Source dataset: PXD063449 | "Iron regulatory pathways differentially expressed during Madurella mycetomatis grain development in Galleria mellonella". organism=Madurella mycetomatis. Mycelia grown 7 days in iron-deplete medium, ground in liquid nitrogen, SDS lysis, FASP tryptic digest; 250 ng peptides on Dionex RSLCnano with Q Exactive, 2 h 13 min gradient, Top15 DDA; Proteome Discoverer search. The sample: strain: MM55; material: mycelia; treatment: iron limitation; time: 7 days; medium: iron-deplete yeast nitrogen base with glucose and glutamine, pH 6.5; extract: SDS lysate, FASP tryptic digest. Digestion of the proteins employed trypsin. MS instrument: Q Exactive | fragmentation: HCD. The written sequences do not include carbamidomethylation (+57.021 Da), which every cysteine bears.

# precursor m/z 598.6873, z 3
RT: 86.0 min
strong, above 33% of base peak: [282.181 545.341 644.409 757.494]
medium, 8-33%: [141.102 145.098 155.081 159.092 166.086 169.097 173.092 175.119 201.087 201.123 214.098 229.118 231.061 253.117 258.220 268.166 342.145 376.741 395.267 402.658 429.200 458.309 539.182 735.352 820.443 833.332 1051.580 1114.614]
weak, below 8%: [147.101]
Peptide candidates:
  ATLPALLGDGQLVSGILR | 90%
Molecular formula: C80H140N22O24
Explained intensity: 59%
Bond coverage: 7 of 17
From protein: Virulence protein SSD1 (MMYC01_205746, A0A175W0S7)
Residues: 433-450
Precursor neutral mass: 1793.040 Da
Peptide ends: one end was not made by the enzyme
Order not fixed by the main ion series: A1-T2, L3-L7, G8-Q11, G15-L17
Peaks accounted for: y1 at 175.119, y4 at 458.309, y5 at 545.341, y6 at 644.409, y7 at 757.494, y11 at 1114.614, b2 at 173.092, b2-H2O at 155.081, b3-H2O at 268.166, a2 at 145.098, int PA-CO at 141.102, int PA at 169.097, int LPA at 282.181, int LPAL at 395.267